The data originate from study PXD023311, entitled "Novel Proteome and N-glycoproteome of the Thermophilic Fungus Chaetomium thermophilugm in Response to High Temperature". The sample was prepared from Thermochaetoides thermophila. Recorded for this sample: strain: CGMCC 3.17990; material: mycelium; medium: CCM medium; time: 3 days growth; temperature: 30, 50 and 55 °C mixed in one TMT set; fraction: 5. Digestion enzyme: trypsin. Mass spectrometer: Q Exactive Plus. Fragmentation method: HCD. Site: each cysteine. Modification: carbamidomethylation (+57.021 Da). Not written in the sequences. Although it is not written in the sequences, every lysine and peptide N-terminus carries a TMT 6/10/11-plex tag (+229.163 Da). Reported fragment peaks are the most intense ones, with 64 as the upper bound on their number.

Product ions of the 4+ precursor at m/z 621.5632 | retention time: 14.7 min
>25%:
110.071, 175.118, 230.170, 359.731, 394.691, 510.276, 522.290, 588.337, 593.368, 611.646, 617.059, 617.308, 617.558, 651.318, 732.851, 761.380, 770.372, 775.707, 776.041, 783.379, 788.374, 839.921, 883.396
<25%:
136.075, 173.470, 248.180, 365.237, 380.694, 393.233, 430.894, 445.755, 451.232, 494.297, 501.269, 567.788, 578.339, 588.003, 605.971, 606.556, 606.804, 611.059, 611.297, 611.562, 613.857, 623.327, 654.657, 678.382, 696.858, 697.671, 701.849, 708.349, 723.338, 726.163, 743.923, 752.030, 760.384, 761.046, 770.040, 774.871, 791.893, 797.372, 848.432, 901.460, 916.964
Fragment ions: 175.12 [y1+] | 359.73 [y3++] | 445.76 [y5++] | 510.28 [y6++] | 567.79 [y7++] | 430.89 [y8+++] | 791.89 [y10++] | 848.43 [y11++] | 916.96 [y12++] | 611.65 [y12+++] | 654.66 [y13+++] | 697.67 [y14+++] | 393.23 [b1+] | 651.32 [b3+] | 788.37 [b4+] | 394.69 [b4++] | 901.46 [b5+] | 451.23 [b5++] | 732.85 [b9++] | 797.37 [b10++] | 883.40 [b12++] | 708.35 [b13+++] | 770.37 [b14+++] | 501.27 [y6-H2O++] | 701.85 [y9-NH3++] | 783.38 [y10-NH3++] | 839.92 [y11-NH3++] | 365.24 [a1+] | 623.33 [a3+] | 760.38 [a4+] | 617.06 [precursor-H2O++++] | 617.31 [precursor-NH3++++] | 110.07 [Imm-H] | 136.08 [Imm-Y] | 230.17 [whole tag] | 617.56 [precursor-NH3++++ 13C]
Rank 1: YEEHLYERDEGDKWR [very strong, 99%]
Modified residues: only the fixed ones; Precursor mass error: -1.8 ppm; Explained intensity: 68%; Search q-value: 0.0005; Protein: Glutathione S-transferase class-mu 26 kDa isozyme (P08515); Residues: 28-42; Neutral mass: 2482.224 Da; Order not shown by the fragments: Y6-E7, G11-D12